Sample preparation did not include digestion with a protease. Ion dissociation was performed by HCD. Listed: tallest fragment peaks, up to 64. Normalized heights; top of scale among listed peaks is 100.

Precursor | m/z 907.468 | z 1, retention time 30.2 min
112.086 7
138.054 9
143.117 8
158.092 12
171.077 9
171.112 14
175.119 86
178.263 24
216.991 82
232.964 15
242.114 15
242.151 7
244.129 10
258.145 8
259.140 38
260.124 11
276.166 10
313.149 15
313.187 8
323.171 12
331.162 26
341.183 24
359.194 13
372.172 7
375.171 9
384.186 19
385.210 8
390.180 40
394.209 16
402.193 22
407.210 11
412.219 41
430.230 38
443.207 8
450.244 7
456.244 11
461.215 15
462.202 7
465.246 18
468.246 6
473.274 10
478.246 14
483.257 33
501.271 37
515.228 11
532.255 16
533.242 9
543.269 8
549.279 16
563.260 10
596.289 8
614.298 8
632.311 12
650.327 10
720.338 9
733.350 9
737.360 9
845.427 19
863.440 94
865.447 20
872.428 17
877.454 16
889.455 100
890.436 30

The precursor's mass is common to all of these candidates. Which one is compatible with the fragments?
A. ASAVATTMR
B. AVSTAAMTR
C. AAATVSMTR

B, that is, AVSTAAMTR. b and y ions matched: 4 for A, 14 for B and 6 for C.

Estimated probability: 0.99
Ions assigned: {"immonium R-NH3": 112.09, "a2": 143.12, "b2": 171.11, "y1": 175.12, "internal STA-H2O": 242.11, "internal TAA": 244.13, "b3": 258.15, "internal STA": 260.12, "y2": 276.17, "internal STAA": 331.16, "b4-H2O": 341.18, "b4": 359.19, "internal TAAM": 375.17, "y3": 407.21, "b5-H2O": 412.22, "b5": 430.23, "y4-NH3": 461.22, "a6": 473.27, "y4": 478.25, "b6-H2O": 483.26, "b6": 501.27, "y5-NH3": 532.26, "y5": 549.28, "b7-H2O": 614.30, "b7": 632.31, "y6": 650.33, "y7-NH3": 720.34, "b8": 733.35, "y7": 737.36, "precursor-H2O": 889.46, "precursor-NH3": 890.44}